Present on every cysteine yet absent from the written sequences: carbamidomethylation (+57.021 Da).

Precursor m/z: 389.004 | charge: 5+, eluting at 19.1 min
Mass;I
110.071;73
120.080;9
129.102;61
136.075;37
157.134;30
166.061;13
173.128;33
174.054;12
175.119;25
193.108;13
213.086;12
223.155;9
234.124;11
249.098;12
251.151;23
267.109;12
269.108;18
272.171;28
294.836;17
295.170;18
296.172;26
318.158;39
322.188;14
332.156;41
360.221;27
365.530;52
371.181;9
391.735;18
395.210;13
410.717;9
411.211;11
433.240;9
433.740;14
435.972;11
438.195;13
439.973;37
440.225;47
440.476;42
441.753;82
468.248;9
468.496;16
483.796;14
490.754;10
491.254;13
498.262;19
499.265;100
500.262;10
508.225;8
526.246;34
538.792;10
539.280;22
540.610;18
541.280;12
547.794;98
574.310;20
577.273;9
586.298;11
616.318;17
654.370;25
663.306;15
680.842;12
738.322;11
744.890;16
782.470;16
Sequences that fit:
#1 ALHMKEHPDYKYRPR (almost certain)
Elemental formula: C87H133N27O22S; Monoisotopic mass: 1939.9839 Da; Matched intensity: 59%; Bonds covered: 12 of 14; Neutral mass: 1939.984 Da; Order not shown by the fragments: A1-L2, Y12-R13
Assignments:
ion	m/z
Imm-H	110.07
Imm-Y	136.08
a2	157.13
y1	175.12
internal PD	213.09
internal LH-CO	223.16
internal EH-H2O	249.10
internal LH	251.15
internal EH	267.11
internal HM	269.11
y2	272.17
y6 3+	294.84
y6 3+ 13C	295.17
y4 2+	296.17
b3	322.19
y5 2+	360.22
y8 3+	365.53
y9 3+	411.21
y6-NH3 2+	433.24
y6 2+	441.75
y7-NH3 2+	490.75
y7 2+	499.27
internal HMKE	526.25
y8-H2O 2+	538.79
y8-NH3 2+	539.28
y12 3+	540.61
y8 2+	547.79
y4-NH3	574.31
y13 3+	586.30
y9 2+	616.32
y10 2+	680.84
y11 2+	744.89

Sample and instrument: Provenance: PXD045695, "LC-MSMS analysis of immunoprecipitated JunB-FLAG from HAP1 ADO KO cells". The biological material was derived from Homo sapiens. The sample: strain: HAP1; material: cells; genotype: ADO knockout, transfected with JUNB-FLAG plasmid; health: chronic myelogenous leukemia derived cell line; treatment: non-targeting control siRNA; dose: 25 nM siRNA; medium: IMDM; extract: JUNB-FLAG immunoprecipitation (Flag-Trap), Arg-C digest. Tandem mass spectra were obtained on Orbitrap Eclipse by means of HCD fragmentation.